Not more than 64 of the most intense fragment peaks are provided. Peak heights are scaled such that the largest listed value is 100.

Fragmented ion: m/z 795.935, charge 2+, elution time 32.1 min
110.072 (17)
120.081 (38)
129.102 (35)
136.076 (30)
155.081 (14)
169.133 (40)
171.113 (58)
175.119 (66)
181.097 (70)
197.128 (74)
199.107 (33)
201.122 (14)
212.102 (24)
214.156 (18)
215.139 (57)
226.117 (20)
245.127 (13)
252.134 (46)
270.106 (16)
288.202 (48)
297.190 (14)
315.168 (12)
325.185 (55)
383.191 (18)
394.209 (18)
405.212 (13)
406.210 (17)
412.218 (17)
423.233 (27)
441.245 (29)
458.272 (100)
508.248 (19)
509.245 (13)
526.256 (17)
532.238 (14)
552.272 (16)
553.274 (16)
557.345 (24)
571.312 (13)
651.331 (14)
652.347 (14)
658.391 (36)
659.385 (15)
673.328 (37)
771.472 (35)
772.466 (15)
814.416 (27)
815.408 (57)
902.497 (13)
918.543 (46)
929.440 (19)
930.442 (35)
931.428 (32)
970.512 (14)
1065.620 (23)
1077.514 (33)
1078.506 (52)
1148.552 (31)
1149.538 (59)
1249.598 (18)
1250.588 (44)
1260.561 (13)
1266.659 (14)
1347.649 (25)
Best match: [+26.0157]-IGQSNFFLTVPVSR, probability 0.90
Mods: an acetaldehyde adduct on the N-terminus; Monoisotopic mass: 1589.8566 Da; Bonds covered: 10 of 13; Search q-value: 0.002; Measured neutral mass: 1589.855 Da
Matched peaks: 120.081 Imm-F; 169.133 a2; 175.119 y1; 197.128 b2; 245.127 y2-NH3; 297.190 a3; 325.185 b3; 394.209 b4-H2O; 412.218 b4; 441.245 y4-NH3; 458.272 y4; 508.248 b5-H2O; 509.245 b5-NH3; 526.256 b5; 557.345 y5; 658.391 y6; 673.328 b6; 771.472 y7; 918.543 y8; 1065.620 y9; 1266.659 y11

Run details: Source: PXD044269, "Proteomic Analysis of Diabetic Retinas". Sample: Mus musculus. Conditions of this sample: strain: C57BL/6J; material: retina; extract: global proteome (no glycan enrichment). The digest was prepared with trypsin. For these measurements the instrument was LTQ Orbitrap Velos and fragmentation was done by HCD.